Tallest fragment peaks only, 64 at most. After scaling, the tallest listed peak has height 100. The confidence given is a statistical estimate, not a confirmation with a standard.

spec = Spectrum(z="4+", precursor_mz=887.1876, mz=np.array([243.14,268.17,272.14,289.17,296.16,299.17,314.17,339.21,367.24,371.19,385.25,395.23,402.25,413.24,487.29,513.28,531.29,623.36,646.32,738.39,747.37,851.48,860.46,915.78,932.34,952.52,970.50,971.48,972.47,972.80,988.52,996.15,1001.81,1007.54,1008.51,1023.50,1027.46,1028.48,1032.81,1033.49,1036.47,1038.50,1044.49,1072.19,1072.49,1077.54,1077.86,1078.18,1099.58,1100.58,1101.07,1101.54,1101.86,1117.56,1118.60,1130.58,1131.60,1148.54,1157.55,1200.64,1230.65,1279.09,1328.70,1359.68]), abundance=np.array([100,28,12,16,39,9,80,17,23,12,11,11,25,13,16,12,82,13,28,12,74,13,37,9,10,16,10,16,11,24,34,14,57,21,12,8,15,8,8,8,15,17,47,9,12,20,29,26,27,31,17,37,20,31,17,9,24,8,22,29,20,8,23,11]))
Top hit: none found
Observed mass: 3544.721 Da

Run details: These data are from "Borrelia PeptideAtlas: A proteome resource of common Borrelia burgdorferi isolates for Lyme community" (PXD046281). The sample comes from Borreliella burgdorferi. Conditions of this sample: strain: B31; time: stationary phase; method: Q Exactive.